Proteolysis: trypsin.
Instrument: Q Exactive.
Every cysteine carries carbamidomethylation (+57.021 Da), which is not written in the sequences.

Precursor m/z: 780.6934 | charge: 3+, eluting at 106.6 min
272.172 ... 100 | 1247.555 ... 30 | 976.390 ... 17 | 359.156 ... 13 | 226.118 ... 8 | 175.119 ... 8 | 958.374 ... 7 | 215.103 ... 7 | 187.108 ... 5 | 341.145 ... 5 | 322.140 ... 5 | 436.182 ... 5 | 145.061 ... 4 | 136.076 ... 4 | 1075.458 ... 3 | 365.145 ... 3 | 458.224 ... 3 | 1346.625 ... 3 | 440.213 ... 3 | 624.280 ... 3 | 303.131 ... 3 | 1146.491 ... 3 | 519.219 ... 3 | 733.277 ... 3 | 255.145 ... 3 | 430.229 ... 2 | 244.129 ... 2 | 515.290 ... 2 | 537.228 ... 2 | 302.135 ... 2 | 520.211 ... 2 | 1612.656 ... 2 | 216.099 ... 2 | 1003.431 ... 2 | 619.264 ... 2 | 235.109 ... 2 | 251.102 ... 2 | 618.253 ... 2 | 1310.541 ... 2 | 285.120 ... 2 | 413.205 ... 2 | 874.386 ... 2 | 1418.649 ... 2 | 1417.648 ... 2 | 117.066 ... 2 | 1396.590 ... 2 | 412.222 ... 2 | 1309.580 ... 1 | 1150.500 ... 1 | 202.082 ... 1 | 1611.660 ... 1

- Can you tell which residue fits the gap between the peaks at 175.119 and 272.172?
  The residue mass of proline (P) is 97.053, which matches the gap of 97.053.

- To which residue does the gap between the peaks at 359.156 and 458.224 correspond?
  A gap of 99.068 fits valine (V), residue mass 99.068.

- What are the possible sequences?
  GSVDVTNSYAVPFEEDDKDPR
Match confidence: very high
Other contenders: nothing close

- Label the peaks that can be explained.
  117.066  a2
136.076  Y immonium
145.061  b2
175.119  y1
187.108  int SV
202.082  int NS
215.103  int VD
216.099  int TN
226.118  b3-H2O
235.109  int YA
244.129  b3
251.102  int SY
255.145  y2-NH3
272.172  y2
285.120  int TNS-H2O
302.135  int SVD
303.131  int TNS
322.140  int SYA
341.145  b4-H2O
359.156  b4
365.145  int NSY
430.229  a5
436.182  int NSYA
440.213  b5-H2O
458.224  b5
515.290  y4
624.280  y10^2
874.386  y7
1003.431  y8
1150.500  y9
1247.555  y10
1346.625  y11
1417.648  y12
1418.649  y12 13C

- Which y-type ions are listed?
  y1, y2, y4, y7, y8, y9, y10, y11 and y12.

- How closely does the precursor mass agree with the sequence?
  The deviation from the calculated m/z of 780.6924 is +1.3 ppm.